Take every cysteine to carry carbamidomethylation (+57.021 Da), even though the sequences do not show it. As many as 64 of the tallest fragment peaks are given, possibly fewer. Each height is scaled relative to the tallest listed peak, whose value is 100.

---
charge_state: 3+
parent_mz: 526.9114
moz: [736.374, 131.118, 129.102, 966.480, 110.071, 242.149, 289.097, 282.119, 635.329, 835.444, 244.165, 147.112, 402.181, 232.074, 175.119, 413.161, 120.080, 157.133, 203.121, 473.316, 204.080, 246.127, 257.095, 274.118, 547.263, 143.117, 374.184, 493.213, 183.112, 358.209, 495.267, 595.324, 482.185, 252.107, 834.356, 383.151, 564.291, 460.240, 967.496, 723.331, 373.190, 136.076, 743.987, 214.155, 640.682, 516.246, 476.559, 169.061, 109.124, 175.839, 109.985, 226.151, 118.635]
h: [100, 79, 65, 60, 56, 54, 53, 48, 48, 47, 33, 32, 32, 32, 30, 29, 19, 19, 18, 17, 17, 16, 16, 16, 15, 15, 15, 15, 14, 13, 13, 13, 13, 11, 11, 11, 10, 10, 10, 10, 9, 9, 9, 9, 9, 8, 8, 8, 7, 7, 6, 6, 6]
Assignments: immonium H = 110.07, y1-H2O = 129.10, y1 = 147.11, y2-H2O = 226.15, int. AGI = 242.15, y2 = 244.17, a2 = 246.13, b2 = 274.12, int. CAG = 289.10, y3 = 358.21, int. AGIM = 373.19, a4 = 374.18, b4 = 402.18, y4 = 495.27, y5-H3PO4 = 564.29, y6-H3PO4 = 635.33, y7-H3PO4 = 736.37, y7 = 834.36, y8-H3PO4 = 835.44, y9-H3PO4 = 966.48, y9-H3PO4+i = 967.50
First choice: LCAGIMVTAS[+79.9663]HNPK
Certainty: high, 95%
Molecular formula: C63H108N19O22PS2; Monoisotopic mass: 1577.7095 Da; Error: +1.8 ppm; Intensity explained: 57%; Cleavages seen: 7 of 13; Measured neutral mass: 1577.712 Da

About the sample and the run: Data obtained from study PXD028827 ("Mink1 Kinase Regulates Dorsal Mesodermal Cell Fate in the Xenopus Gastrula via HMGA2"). The sample originates from Xenopus tropicalis. Sample conditions: material: whole embryo lysate, soluble fraction; genotype: wild type; treatment: uninjected control; time: stage 10. Spectrometer: LTQ Orbitrap Elite.